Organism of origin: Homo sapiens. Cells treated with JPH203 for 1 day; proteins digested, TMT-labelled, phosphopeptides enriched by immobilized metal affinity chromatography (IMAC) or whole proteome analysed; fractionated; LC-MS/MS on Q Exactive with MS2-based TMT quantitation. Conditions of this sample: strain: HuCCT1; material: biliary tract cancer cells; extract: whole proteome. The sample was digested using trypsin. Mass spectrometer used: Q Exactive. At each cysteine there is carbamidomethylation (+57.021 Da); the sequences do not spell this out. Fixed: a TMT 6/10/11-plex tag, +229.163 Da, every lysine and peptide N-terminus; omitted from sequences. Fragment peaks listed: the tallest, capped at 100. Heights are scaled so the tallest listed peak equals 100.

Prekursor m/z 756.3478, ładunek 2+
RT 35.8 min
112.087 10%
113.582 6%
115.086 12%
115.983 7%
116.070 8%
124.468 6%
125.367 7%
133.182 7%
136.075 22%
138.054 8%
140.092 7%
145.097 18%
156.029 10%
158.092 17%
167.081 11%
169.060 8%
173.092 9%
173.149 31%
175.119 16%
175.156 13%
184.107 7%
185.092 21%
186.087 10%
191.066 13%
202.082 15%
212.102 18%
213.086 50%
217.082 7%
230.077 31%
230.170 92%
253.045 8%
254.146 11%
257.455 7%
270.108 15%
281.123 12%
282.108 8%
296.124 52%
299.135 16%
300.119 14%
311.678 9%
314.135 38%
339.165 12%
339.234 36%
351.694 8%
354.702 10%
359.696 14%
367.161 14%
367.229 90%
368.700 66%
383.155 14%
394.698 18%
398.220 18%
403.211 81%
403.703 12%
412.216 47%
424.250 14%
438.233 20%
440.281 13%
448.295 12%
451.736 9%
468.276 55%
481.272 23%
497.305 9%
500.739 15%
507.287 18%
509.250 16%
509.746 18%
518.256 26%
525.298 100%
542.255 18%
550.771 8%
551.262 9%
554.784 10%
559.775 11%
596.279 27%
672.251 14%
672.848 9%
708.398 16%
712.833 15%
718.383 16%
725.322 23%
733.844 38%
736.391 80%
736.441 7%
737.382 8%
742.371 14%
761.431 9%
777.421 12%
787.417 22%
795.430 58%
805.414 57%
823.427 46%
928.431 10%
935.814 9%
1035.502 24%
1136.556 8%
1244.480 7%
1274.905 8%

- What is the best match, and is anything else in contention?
  HTGPNSPDTANDG 99%

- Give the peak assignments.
  191.066: y2; 230.170: whole tag; 281.123: internal PNS-H2O; 282.108: internal SPD-H2O; 296.124: internal PDT-H2O; 299.135: internal PNS; 300.119: internal SPD; 314.135: internal PDT; 339.234: a1; 367.229: b1; 403.211: b6-H2O++; 403.703: b6-NH3++; 412.216: b6++; 440.281: a2; 451.736: b7-H2O++; 468.276: b2; 497.305: a3; 507.287: b3-H2O; 509.250: b8-H2O++; 509.746: b8-NH3++; 518.256: b8++; 525.298: b3; 559.775: b9-H2O++; 672.251: y7-NH3; 708.398: a5; 718.383: b5-H2O; 736.391: b5; 795.430: a6; 805.414: b6-H2O; 823.427: b6; 1035.502: b8; 1136.556: b9